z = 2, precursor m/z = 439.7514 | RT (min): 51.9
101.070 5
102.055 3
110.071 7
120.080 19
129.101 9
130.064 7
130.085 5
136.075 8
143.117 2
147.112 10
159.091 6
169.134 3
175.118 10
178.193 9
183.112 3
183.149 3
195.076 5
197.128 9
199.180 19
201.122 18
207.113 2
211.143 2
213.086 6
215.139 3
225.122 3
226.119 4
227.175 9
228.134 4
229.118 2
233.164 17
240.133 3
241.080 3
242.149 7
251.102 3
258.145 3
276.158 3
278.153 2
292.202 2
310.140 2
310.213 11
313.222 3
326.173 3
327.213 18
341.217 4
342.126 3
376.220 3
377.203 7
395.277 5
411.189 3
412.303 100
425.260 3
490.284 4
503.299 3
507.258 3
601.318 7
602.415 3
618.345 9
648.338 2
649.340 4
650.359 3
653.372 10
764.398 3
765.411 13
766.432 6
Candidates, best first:
* LFQLTEK	very strong
Chemical formula: C41H67N9O12; Bonds covered: 6 of 6; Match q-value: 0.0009; Source protein: E3 ubiquitin-protein ligase UBR4 (UBR4, Q5T4S7); Protein positions: 1434-1440; Measured neutral mass: 877.488 Da
Peak annotations: y1 (147.112), y2 (276.158), y3 (377.203), y4 (490.284), y5 (618.345), y6 (765.411), y1-H2O (129.101), y1-NH3 (130.085), y2-H2O (258.145), y5-NH3 (601.318), a2 (233.164), Q immonium (101.070), E immonium (102.055), F immonium (120.080)

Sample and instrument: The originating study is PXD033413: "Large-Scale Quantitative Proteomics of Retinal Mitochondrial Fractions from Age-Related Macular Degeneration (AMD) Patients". Source organism: Homo sapiens. Conditions of this sample: material: retinal pigment epithelium, organelle-enriched fraction; clinical group: early AMD (Minnesota Grading System stage 2). The digesting enzyme was trypsin. These spectra were measured on Orbitrap Fusion Lumos.